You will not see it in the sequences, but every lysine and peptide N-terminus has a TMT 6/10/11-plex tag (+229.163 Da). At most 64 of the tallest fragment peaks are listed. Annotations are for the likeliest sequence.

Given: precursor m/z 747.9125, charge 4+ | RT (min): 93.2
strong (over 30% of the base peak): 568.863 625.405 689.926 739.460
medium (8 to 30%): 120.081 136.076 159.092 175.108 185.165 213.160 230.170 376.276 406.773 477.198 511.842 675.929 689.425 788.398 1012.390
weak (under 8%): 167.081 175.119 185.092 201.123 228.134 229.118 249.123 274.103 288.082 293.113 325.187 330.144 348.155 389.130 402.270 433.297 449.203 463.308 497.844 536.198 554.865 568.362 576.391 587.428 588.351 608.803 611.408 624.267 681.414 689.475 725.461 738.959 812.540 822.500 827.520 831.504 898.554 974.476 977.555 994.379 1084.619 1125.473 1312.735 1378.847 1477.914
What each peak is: 175.108: y2; 587.428: b1; 812.540: b4; 406.773: b4^2; 511.842: b6^2; 568.863: b7^2; 625.405: b8^2; 1378.847: b9; 689.926: b9^2; 1477.914: b10; 739.460: b10^2; 831.504: b12^2; 977.555: b14^2; 681.414: b9-NH3^2; 822.500: b12-H2O^2; 167.081: internal-PS-H2O; 185.092: internal-PS; 185.165: internal-LV-CO; 201.123: internal-EV-CO; 213.160: internal-LV; 228.134: internal-LN; 229.118: internal-EV; 249.123: internal-FT; 274.103: internal-TGD; 288.082: internal-GDD; 293.113: internal-YE; 325.187: internal-PLN; 330.144: internal-PSY-H2O; 348.155: internal-PSY; 389.130: internal-TGDD; 477.198: internal-PSYE; 624.267: internal-PSYEF; 120.081: immonium F; 136.076: immonium Y; 230.170: intact tag
ID: KGPAPLNLEVPSYEFTGDDLVIVG
Confidence: 0.90
Calculated monoisotopic mass: 2987.6261 Da
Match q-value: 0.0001
Neutral mass: 2987.621 Da
Order not shown by the fragments: G2-A4, P5-L6, P11-S12, Y13-E14, F15-I22, V23-G24

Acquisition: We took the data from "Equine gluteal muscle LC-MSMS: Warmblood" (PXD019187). Taxon: Equus caballus. Sample details: strain: Warmblood; material: gluteus medius muscle; mixed groups: myofibrillar myopathy and control horses in one TMT10 set; extract: RIPA buffer protein extract, tryptic peptides. Protease used: trypsin. The instrument was Q Exactive HF.